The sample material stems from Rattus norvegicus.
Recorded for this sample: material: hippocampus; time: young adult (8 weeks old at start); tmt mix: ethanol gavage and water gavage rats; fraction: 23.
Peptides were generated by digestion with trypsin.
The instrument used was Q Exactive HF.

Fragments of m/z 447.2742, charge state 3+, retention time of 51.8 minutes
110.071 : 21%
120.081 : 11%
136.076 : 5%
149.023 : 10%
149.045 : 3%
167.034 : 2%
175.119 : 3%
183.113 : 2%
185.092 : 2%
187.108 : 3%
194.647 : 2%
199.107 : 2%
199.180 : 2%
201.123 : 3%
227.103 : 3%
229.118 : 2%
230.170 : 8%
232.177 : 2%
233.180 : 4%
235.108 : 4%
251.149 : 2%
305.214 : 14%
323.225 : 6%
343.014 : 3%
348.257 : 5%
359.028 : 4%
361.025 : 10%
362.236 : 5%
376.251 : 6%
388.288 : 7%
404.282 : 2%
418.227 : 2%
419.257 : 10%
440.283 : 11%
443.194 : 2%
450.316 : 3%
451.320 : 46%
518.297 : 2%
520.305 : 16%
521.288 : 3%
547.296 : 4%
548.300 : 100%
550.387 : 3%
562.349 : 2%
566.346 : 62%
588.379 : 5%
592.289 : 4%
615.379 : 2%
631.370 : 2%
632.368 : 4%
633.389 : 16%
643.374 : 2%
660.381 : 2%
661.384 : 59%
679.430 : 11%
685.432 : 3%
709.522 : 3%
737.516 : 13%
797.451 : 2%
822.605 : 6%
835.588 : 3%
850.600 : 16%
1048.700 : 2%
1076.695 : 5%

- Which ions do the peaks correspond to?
  451.320 = y1 +K(+304.21) | 566.346 = y2 +D | 679.430 = y3 +L | 362.236 = b1 +(+304.21)-G | 419.257 = b2 +G | 548.300 = b3 +E | 661.384 = b4 +L | 643.374 = b4-18 | 520.305 = a3 | 633.389 = a4 | 201.123 = int. LD-28 | 229.118 = int. LD | 305.214 = cleaved tag

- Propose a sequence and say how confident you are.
  (+304.21)-GGELLDK(+304.21)
Confidence in the match: 0.99